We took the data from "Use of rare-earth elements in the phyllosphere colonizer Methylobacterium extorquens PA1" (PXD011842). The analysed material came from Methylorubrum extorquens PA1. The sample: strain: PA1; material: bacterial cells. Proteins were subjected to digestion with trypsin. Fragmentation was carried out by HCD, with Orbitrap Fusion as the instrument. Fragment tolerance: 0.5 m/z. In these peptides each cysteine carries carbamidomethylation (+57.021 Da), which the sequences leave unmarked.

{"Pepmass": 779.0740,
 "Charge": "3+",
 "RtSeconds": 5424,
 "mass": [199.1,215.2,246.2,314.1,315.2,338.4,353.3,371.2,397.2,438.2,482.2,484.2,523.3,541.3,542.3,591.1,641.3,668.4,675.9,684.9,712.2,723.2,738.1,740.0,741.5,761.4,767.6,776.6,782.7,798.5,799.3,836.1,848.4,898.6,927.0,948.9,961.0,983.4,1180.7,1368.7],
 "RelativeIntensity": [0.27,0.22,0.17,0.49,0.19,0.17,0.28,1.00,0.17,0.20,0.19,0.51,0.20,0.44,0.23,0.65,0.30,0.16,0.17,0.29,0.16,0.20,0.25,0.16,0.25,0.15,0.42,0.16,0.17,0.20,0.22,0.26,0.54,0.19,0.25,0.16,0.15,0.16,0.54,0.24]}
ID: [Formyl]-VADGLGVTIISTPQGVMADHVAR, 90%
Modified residues: formylation on the N-terminus
Theoretical neutral mass: 2334.2002 Da
Precursor mass error: -0.0 ppm
Share of listed intensity explained: 65%
Bonds covered: 14 of 22
Observed mass: 2334.200 Da
Residues the ladder does not order: V1-A2, T8-I10, P13-G15, A18-D19, H20-V21, A22-R23
Peak identities:
y2	246.2
y4	482.2
y6	668.4
y7	799.3
y8	898.6
y11	1180.7
y11^2	591.1
y12^2	641.3
y13	1368.7
y13^2	684.9
y16^2	848.4
y18^2	927.0
y19^2	983.4
b2	199.1
b3	314.1
b4	371.2
b5	484.2
b6	541.3
y13-18^2	675.9
b6-18	523.3
y14^2 or b8	741.5